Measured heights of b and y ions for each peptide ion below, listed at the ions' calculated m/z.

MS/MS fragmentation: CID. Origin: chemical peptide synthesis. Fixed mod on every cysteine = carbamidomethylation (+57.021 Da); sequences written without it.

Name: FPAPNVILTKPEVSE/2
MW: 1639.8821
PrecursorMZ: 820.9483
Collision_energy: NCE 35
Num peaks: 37
235.092 3 y2
245.128 14 b2
316.166 24 b3
334.161 5 y3
395.203 5 y7^2+
413.218 13 b4
451.745 1 y8^2+
463.203 4 y4
508.287 2 y9^2+
527.261 8 b5
541.324 13 b10^2+
557.821 2 y10^2+
560.256 85 y5
589.850 6 b11^2+
614.843 3 y11^2+
626.330 44 b6
654.372 18 b12^2+
663.369 31 y12^2+
688.351 63 y6
698.888 36 y13^2+
703.906 32 b13^2+
739.414 79 b7
747.422 76 b14^2+
789.399 100 y7
852.498 47 b8
902.483 81 y8
953.545 33 b9
1015.567 82 y9
1081.641 75 b10
1114.635 13 y10
1178.693 5 b11
1228.678 7 y11
1307.736 9 b12
1325.731 95 y12
1396.768 24 y13
1406.804 11 b13
1493.836 1 b14

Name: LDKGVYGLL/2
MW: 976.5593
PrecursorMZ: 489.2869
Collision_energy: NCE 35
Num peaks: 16
229.118 8 b2
245.186 12 y2
302.207 10 y3
357.213 6 b3
367.198 11 b7^2+
414.235 10 b4
423.740 100 b8^2+
432.745 5 y8^2+
465.271 45 y4
513.303 50 b5
621.361 5 y6
676.366 38 b6
733.388 21 b7
749.456 20 y7
846.472 95 b8
864.483 8 y8

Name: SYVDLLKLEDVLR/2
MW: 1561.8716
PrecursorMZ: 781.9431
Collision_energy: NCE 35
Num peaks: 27
251.103 5 b2
288.203 2 y2
350.171 3 b3
387.271 38 y3
436.764 3 y7^2+
465.198 13 b4
493.306 3 y8^2+
502.298 20 y4
549.848 18 y9^2+
578.282 18 b5
607.361 20 y10^2+
631.341 40 y5
656.895 38 y11^2+
691.366 19 b6
738.427 5 y12^2+
744.425 98 y6
819.461 3 b7
872.520 100 y7
932.545 20 b8
985.604 61 y8
1061.588 9 b9
1098.688 21 y9
1176.615 38 b10
1213.715 23 y10
1275.683 2 b11
1312.783 7 y11
1388.767 3 b12

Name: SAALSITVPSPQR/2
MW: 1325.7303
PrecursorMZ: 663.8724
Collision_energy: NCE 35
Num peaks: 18
230.114 2 b3
343.198 3 b4
400.230 4 y3
430.230 2 b5
487.262 3 y4
543.314 8 b6
549.319 2 y10^2+
584.315 100 y5
620.356 1 y12^2+
644.361 8 b7
683.383 17 y6
743.430 19 b8
784.431 26 y7
840.483 2 b9
897.515 6 y8
927.515 3 b10
984.547 10 y9
1152.626 1 b12

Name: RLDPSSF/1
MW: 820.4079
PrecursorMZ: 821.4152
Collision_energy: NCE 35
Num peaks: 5
253.118 1 y2
270.192 3 b2
385.219 100 b3
437.203 1 y4
656.336 4 b6